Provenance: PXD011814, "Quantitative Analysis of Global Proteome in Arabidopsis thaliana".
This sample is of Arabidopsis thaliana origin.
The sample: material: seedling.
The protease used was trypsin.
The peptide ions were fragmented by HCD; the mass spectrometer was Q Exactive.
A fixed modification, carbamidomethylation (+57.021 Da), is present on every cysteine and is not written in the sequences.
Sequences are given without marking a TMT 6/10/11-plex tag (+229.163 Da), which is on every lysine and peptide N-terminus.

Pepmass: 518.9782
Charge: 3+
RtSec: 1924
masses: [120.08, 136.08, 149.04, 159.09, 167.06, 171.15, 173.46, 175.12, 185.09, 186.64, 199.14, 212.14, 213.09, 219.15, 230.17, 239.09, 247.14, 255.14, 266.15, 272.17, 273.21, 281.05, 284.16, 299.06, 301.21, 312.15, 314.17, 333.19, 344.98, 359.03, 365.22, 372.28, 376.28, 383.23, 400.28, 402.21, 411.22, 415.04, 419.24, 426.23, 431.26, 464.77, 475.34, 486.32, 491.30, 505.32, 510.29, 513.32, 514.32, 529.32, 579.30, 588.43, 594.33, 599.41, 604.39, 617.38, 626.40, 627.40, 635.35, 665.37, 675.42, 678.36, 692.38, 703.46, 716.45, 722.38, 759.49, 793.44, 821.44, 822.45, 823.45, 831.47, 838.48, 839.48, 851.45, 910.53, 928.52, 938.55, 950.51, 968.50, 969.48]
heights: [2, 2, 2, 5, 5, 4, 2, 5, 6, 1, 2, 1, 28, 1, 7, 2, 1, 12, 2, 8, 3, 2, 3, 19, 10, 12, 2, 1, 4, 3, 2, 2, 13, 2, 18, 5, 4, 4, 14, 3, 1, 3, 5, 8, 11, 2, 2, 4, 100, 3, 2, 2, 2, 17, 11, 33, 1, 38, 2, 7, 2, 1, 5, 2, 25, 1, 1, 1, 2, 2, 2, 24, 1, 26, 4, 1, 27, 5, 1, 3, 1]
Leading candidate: AVNIPDVVVFPR
Est. probability: 0.99
Elemental formula: C70[13C]4H120N17[15N]O18
Theoretical neutral mass: 1553.9133 Da
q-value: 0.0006
Order not fixed by the main ion series: none
Peak identities:
120.08  immonium F
171.15  int VV-CO
175.12  y1
185.09  int PD-CO
199.14  int VV
213.09  int PD
219.15  int VF-CO
230.17  intact tag
247.14  int VF
255.14  y2-NH3
272.17  y2
273.21  a1
301.21  b1
312.15  int PDV
314.17  int DVV
372.28  a2
400.28  b2
402.21  y3-NH3
411.22  int PDVV
419.24  y3
464.77  y8++
486.32  a3
510.29  int PDVVV
514.32  b3
599.41  a4
617.38  y5
627.40  b4
716.45  y6
822.45  b6-NH3
831.47  y7
839.48  b6
928.52  y8
938.55  b7